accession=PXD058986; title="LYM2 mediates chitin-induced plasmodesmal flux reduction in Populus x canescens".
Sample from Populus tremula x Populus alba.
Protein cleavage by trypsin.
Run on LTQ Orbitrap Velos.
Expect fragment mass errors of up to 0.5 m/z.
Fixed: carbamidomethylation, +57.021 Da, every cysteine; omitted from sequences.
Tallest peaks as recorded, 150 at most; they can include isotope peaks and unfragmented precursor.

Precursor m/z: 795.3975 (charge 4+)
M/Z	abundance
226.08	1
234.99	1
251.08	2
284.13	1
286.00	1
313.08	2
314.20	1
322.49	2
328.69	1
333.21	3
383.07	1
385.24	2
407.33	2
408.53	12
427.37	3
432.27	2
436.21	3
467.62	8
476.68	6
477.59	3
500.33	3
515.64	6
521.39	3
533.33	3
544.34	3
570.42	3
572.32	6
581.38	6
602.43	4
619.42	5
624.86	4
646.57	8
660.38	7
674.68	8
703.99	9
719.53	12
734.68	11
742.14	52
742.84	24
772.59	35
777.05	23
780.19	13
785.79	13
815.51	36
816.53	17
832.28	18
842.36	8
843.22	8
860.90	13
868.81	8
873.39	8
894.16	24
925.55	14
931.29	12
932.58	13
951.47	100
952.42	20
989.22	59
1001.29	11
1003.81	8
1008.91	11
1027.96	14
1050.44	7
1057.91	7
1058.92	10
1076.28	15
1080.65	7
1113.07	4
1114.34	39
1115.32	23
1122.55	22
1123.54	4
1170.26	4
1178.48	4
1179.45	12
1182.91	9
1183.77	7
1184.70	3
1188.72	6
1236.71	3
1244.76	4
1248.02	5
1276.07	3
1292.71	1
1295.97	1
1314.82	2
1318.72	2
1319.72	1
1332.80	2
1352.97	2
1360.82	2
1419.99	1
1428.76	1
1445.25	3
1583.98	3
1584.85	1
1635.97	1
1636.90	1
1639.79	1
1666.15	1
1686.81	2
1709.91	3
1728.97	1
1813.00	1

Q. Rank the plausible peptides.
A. DVIGDVSHLSGYSFSAHNNIIHPSAQIGSR [0.99]

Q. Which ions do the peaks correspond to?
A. 432.27 y4, 815.51 y8, 408.53 y8++, 476.68 y9++, 703.99 y13++, 772.59 y14++, 719.53 y20+++, 860.90 y24+++, 894.16 y25+++, 932.58 y26+++, 951.47 y27+++, 989.22 y28+++, 500.33 b5, 1080.65 b11, 1001.29 b19++, 1114.34 b21++, 1182.91 b22++, 842.36 y16-H2O++, 1113.07 y21-H2O++, 581.38 b6-H2O, 816.53 y8 isotope

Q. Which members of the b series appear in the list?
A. b5, b11, b19, b21 and b22.